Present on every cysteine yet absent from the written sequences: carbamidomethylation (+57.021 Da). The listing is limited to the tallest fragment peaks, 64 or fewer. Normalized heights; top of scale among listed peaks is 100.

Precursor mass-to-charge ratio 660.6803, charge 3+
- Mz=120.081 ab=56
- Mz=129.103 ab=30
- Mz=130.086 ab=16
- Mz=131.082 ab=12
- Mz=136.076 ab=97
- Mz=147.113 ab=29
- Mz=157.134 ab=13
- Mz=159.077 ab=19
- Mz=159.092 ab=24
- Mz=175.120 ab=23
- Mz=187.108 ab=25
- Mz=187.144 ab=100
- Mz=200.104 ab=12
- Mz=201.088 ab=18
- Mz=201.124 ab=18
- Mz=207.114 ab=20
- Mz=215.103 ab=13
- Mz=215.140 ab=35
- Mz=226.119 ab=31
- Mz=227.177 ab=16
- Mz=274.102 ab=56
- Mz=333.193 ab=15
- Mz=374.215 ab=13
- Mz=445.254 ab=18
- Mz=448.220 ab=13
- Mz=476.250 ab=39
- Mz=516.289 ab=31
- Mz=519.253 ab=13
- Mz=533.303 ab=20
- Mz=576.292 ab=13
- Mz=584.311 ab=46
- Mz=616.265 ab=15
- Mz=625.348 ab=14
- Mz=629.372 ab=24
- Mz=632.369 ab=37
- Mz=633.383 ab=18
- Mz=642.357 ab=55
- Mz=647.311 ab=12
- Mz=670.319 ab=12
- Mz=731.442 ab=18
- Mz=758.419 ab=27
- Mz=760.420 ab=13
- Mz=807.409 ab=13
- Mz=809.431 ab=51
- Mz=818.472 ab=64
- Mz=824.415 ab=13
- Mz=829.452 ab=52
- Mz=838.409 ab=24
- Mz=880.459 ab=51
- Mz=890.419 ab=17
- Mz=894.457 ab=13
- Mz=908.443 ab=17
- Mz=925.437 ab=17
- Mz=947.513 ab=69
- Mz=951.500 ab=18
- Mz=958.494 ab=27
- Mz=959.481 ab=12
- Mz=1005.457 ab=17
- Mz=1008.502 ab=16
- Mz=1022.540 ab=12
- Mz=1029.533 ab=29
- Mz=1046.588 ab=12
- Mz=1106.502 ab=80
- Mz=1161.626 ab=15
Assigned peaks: 175.120: y1 +R, 374.215: y3 +AQ, 445.254: y4 +A, 516.289: y5 +A, 629.372: y6 +L, 758.419: y7 +E, 829.452: y8 +A, 958.494: y9 +E, 1029.533: y10 +A, 584.311: b6, 809.431: b8 +PQ, 880.459: b9 +A, 951.500: b10 +A, 476.250: b10^2+, 1022.540: b11 +A, 576.292: b12^2+ +E, 894.457: b19-18^2+, 226.119: GAP internal
Putative peptide: ARDLGAPQAAAEAELAAAQR - very strong
Modified residues: none
Chemical formula: C82H138N28O29
Theoretical neutral mass: 1979.0185 Da
Error: +0.3 ppm
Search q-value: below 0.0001
Protein: Laminin subunit alpha-5 (LAMA5, O15230)
Organism: Homo sapiens
Neutral mass: 1979.019 Da
Order taken from the database: A1-A6, P7-Q8, A18-Q19
Likely interfering peptide: SADVESVVSGTLR (2+), giving 159.077: b2, 274.102: b3, 533.303: y5, 632.369: y6, 731.442: y7, 818.472: y8, 947.513: y9, 1046.588: y10

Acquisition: The sample analysed here came from Homo sapiens. Protease used: trypsin.